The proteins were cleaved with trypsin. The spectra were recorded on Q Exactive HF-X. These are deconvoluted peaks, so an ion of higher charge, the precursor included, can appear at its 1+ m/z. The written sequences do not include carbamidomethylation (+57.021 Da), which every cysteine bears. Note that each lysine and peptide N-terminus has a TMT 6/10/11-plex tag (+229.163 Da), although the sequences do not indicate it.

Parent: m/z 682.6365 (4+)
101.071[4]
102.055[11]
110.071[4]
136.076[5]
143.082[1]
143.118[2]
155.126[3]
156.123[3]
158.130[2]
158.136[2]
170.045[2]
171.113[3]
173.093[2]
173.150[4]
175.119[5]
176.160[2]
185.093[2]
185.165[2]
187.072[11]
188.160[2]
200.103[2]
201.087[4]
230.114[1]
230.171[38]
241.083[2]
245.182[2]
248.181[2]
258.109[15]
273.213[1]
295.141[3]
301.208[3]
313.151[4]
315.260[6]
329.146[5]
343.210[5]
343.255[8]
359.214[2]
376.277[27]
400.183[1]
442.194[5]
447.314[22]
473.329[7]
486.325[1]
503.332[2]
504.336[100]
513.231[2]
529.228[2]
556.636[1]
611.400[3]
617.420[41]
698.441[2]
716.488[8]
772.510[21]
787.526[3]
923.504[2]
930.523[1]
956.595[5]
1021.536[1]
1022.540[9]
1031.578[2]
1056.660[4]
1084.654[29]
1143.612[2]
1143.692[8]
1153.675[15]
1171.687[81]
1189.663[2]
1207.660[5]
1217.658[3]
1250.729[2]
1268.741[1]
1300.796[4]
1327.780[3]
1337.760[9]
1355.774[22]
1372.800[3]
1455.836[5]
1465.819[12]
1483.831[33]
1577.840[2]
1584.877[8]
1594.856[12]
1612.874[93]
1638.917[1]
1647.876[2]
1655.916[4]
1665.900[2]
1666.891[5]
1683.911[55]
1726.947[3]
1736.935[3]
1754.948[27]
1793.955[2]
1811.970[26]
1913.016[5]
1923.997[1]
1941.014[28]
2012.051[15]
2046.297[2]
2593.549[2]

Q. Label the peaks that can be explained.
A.
y1+: 376.277
y2+: 447.314
y3+: 504.336
y4+: 617.420
y5+: 716.488
y6+: 787.526
b1+: 301.208
b4+: 772.510
b6+: 956.595
b7+: 1084.654
b8+: 1171.687
b9+: 1268.741
b10+: 1355.774
b11+: 1483.831
b12+: 1612.874
b13+: 1683.911
b14+: 1754.948
b15+: 1811.970
b16+: 1941.014
b17+: 2012.051
y3-H2O+: 486.325
b8-H2O+: 1153.675
b9-H2O+: 1250.729
b10-H2O+: 1337.760
b11-H2O+: 1465.819
b12-H2O+: 1594.856
b13-H2O+: 1665.900
b13-NH3+: 1666.891
b14-H2O+: 1736.935
b15-H2O+: 1793.955
b16-NH3+: 1923.997
a1+: 273.213
a7+: 1056.660
a8+: 1143.692
a10+: 1327.780
a11+: 1455.836
a12+: 1584.877
a13+: 1655.916
a14+: 1726.947
a16+: 1913.016
internal AA: 143.082
internal AV-CO: 143.118
internal AV: 171.113
internal EA-CO: 173.093
internal PS: 185.093
internal GE: 187.072
internal AAG: 200.103
internal EA: 201.087
internal QE-CO: 230.114
internal QE: 258.109
internal PSQ-H2O: 295.141
internal PSQ: 313.151
internal QEA: 329.146
internal PSQS: 400.183
internal PSQE: 442.194
internal PSQEA: 513.231
imm(Q): 101.071
imm(E): 102.055
whole tag: 230.171

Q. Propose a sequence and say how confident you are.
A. AGGKPSQSPSQEAAGEAVLGAK (confidence 99%)

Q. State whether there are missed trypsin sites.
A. Zero.

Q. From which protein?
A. Tyrosine-protein kinase ABL1 (ABL1, P00519), residues 910 to 931.

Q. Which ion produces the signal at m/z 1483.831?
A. Peak m/z 1483.831 -> b11+: the first 11 residues (AGGKPSQSPSQ), charge 1+.